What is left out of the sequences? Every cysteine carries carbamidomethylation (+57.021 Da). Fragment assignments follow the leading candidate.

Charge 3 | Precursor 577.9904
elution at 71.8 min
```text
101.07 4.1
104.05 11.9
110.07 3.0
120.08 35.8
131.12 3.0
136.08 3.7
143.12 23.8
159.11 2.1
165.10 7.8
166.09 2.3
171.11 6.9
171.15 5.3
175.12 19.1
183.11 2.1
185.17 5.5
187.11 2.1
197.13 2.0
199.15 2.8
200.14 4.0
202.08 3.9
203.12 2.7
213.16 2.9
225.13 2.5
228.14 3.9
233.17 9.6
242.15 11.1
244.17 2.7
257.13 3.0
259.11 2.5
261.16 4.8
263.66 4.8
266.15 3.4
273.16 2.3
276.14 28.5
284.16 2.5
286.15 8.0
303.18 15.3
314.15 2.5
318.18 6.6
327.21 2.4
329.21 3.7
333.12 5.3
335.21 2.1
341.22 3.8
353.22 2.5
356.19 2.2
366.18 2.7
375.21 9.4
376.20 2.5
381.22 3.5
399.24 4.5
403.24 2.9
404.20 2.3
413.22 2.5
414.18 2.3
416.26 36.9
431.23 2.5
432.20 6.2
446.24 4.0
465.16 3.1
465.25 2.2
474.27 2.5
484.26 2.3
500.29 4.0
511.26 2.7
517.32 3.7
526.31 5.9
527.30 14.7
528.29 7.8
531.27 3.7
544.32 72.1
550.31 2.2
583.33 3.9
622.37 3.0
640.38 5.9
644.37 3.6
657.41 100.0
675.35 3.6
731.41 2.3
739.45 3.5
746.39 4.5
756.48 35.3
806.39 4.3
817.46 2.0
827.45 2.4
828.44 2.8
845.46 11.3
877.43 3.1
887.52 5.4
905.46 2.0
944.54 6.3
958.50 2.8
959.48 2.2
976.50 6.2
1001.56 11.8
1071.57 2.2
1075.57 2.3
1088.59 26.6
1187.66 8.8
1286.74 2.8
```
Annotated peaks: 175.12 = y1 | 303.18 = y2 | 416.26 = y3 | 544.32 = y4 | 657.41 = y5 | 329.21 = y5++ | 756.48 = y6 | 887.52 = y7 | 944.54 = y8 | 1001.56 = y9 | 1088.59 = y10 | 1187.66 = y11 | 1286.74 = y12 | 171.11 = b2 | 318.18 = b3 | 446.24 = b4 | 644.37 = b6 | 731.41 = b7 | 845.46 = b9 | 976.50 = b10 | 1075.57 = b11 | 286.15 = y2-NH3 | 399.24 = y3-NH3 | 526.31 = y4-H2O | 640.38 = y5-NH3 | 739.45 = y6-NH3 | 1071.57 = y10-NH3 | 527.30 = b5-H2O | 827.45 = b9-H2O | 958.50 = b10-H2O | 959.48 = b10-NH3 | 143.12 = a2 | 817.46 = a9 | 159.11 = int(VS-CO) | 171.15 = int(VV-CO) | 185.17 = int(VL-CO) | 187.11 = int(VS) | 199.15 = int(VV) | 200.14 = int(QV-CO) | 202.08 = int(SGG) | 213.16 = int(VL) | 228.14 = int(QV) | 233.17 = int(IF-CO) | 242.15 = int(LQ) | 261.16 = int(IF) | 276.14 = int(FQ) | 327.21 = int(QVV) | 333.12 = int(SGGM) | 341.22 = int(VLQ) | 375.21 = int(FQV) | 474.27 = int(FQVV) | 101.07 = immonium Q | 104.05 = immonium M | 120.08 = immonium F
Putative peptide: GIFQVVSGGMVLQLQR (confidence 99%)
Modifications: none; Formula: C77H130N22O21S; Theoretical neutral mass: 1730.9502 Da; Mass error: -0.5 ppm; Backbone bonds with an ion: 14 of 15; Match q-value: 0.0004; Protein match: Complement C1q subcomponent subunit A (C1QA, A0A6P9F829); Location: 196-211; Taxon: Zalophus californianus; Neutral mass: 1730.949 Da; Stretches of unproven order: G1-I2

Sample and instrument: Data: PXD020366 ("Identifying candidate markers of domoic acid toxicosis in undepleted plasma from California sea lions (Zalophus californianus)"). Sample: Zalophus californianus. Recorded for this sample: material: plasma, undepleted. Protein digestion was performed with trypsin. Analysis was carried out on Orbitrap Fusion Lumos.